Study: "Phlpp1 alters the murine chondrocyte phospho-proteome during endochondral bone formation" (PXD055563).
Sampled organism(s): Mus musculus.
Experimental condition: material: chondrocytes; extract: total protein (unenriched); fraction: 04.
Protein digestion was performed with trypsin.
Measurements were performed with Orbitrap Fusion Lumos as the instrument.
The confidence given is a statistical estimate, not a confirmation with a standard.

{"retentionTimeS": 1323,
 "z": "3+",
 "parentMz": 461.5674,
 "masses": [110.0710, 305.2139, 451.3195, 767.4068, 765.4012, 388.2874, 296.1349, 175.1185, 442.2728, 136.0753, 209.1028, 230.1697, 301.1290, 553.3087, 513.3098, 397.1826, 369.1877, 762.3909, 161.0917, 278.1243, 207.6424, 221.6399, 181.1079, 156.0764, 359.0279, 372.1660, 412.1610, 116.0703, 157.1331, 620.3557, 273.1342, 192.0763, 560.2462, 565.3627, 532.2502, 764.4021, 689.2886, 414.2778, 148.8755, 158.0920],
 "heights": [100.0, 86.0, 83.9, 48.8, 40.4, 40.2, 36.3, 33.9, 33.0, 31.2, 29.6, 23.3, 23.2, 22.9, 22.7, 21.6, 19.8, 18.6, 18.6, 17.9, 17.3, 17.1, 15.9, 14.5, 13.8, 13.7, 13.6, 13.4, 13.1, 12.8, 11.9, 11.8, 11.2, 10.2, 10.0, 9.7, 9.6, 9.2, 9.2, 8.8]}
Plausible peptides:
  TSAHYEENK[+304.2071] 99%
Modifications: a TMTpro tag on K9; Elemental formula: C53[13C]7H92N14[15N]2O21; Matched intensity: 47%; Bond coverage: 5 of 8; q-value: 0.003; Residues whose order the peaks leave open: T1-H4
Fragment assignments:
y(1): 451.32
y(2): 565.36
b(4): 397.18
b(5): 560.25
b(6): 689.29
a(2): 161.09
a(4): 369.19
a(5): 532.25
int(SAH-H2O): 278.12
int(SAH): 296.13
int(AHY): 372.17
immonium H: 110.07
immonium Y: 136.08
whole tag: 305.21